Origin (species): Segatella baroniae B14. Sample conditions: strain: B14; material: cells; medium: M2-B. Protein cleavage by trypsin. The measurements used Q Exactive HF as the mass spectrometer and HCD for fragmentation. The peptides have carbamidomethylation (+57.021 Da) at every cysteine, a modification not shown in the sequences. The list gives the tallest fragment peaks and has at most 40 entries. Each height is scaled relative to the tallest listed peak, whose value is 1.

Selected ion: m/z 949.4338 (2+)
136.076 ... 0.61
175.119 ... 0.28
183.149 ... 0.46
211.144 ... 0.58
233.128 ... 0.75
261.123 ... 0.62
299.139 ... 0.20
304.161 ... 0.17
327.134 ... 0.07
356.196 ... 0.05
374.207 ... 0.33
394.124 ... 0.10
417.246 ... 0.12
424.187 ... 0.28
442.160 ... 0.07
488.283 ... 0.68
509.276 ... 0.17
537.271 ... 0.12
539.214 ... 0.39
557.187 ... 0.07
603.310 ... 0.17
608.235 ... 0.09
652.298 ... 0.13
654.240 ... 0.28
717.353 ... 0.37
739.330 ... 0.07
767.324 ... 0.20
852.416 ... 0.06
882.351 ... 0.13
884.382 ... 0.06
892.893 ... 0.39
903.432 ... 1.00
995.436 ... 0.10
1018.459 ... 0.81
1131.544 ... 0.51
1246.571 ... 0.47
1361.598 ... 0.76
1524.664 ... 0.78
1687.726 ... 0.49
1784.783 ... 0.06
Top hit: LPYYDDLDWNDAIER
Conf.: 0.99
Other candidates: -
Theoretical neutral mass: 1896.8530 Da; Cleavages seen: 14 of 14; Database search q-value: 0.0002
Ions assigned: {"Imm-Y": 136.076, "y1": 175.119, "a2": 183.149, "b2": 211.144, "PY-CO internal": 233.128, "PY internal": 261.123, "YY-CO internal": 299.139, "y2": 304.161, "YY internal": 327.134, "b3-H2O": 356.196, "b3": 374.207, "YDD internal": 394.124, "y3": 417.246, "PYY internal": 424.187, "YYD internal": 442.160, "y4": 488.283, "a4": 509.276, "b4": 537.271, "PYYD internal": 539.214, "YYDD internal": 557.187, "y5": 603.310, "b5": 652.298, "PYYDD internal": 654.240, "y6": 717.353, "a6": 739.330, "b6": 767.324, "y14-NH3(2+)": 884.382, "y14(2+)": 892.893, "y7": 903.432, "b8": 995.436, "y8": 1018.459, "y9": 1131.544, "y10": 1246.571, "y11": 1361.598, "y12": 1524.664, "y13": 1687.726, "y14": 1784.783}